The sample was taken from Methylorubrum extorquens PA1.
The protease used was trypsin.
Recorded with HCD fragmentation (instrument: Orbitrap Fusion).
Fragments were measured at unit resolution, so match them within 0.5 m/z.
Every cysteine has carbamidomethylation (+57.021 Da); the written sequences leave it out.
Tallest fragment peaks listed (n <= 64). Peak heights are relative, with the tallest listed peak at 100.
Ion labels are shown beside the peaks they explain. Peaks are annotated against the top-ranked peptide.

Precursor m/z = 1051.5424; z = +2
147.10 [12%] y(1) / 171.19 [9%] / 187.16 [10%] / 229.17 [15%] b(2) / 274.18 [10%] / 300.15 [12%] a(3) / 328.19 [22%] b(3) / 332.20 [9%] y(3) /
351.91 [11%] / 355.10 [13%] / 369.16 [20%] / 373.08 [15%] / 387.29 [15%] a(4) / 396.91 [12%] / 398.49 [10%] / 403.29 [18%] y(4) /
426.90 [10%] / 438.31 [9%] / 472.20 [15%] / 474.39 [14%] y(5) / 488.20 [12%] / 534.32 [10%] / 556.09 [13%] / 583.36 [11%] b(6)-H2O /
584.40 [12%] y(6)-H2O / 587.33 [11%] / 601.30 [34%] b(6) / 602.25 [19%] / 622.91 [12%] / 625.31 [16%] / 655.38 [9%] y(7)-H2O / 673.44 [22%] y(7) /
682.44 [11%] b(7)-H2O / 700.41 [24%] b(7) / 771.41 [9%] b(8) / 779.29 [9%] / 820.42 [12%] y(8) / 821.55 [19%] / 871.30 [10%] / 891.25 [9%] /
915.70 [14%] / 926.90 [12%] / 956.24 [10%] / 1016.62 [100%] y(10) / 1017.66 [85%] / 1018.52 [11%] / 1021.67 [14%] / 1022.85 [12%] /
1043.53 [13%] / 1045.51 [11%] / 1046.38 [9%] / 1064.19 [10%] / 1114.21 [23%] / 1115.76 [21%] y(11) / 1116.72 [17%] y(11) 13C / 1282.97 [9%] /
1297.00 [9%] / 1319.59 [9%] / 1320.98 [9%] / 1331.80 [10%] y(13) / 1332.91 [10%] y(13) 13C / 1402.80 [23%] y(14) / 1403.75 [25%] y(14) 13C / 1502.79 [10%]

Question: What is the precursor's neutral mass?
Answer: 2101.070 Da [(m/z − 1.00728) × 2].

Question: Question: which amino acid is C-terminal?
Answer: K (lysine).

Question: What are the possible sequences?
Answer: IDVSADVADTVPVFAQAANAK
Certainty: 0.99
Other possibilities: n/a

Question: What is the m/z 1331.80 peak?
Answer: What appears at m/z 1331.80 is y(13), namely the last 13 residues (DTVPVFAQAANAK), charge 1+.

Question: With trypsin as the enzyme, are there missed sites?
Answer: No missed sites.

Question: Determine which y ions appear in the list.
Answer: y1, y3, y4, y5, y7, y8, y10, y11, y13 and y14.